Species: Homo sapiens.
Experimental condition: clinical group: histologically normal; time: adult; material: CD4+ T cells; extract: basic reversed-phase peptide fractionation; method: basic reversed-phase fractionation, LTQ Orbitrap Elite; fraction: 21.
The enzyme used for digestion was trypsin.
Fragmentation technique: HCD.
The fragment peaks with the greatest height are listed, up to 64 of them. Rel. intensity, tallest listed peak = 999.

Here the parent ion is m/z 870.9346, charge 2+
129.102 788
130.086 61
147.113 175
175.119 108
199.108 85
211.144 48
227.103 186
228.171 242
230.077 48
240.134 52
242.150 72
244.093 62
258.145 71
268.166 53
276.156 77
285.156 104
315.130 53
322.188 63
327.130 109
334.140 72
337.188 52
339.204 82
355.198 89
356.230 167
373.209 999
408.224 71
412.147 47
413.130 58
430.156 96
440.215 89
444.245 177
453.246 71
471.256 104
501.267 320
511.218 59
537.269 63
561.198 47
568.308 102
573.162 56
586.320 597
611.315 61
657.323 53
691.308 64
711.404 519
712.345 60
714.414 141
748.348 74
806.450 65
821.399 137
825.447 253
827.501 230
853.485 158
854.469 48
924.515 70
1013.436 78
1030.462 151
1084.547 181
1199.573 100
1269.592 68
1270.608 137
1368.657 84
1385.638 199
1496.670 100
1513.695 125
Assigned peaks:
- y1, 147.113
- y2, 276.156
- y3, 373.209
- y4, 444.245
- y5, 501.267
- y7, 711.404
- y8, 825.447
- y9, 924.515
- y10, 1084.547
- y11, 1199.573
- y12, 1270.608
- y13, 1385.638
- y14, 1513.695
- y15 2+, 821.399
- b2, 228.171
- b3, 356.230
- b4, 471.256
- b6, 657.323
- b9, 1030.462
- b13, 1368.657
- y1-H2O, 129.102
- y1-NH3, 130.086
- y2-H2O, 258.145
- y3-H2O, 355.198
- y14-NH3, 1496.670
- y14-H2O 2+, 748.348
- b2-NH3, 211.144
- b3-NH3, 339.204
- b4-H2O, 453.246
- b9-NH3, 1013.436
- int. PE-CO, 199.108
- int. PE, 227.103
- int. LGA, 242.150
- int. QD, 244.093
- int. PLG, 268.166
- int. QDA, 315.130
- int. QDAN[Deamidated], 430.156
Possible peptides:
1. VKQDAN[Deamidated]C[Carbamidomethyl]VNPLGAPEK [0.99]
Modified residues: deamidation on N6 and carbamidomethylation on C7; Formula: C73H121N21O26S; Calculated mass: 1739.8512 Da; Precursor mass error: +2.0 ppm; From protein: Receptor-type tyrosine-protein phosphatase C (PTPRC, P08575); Taxon: Homo sapiens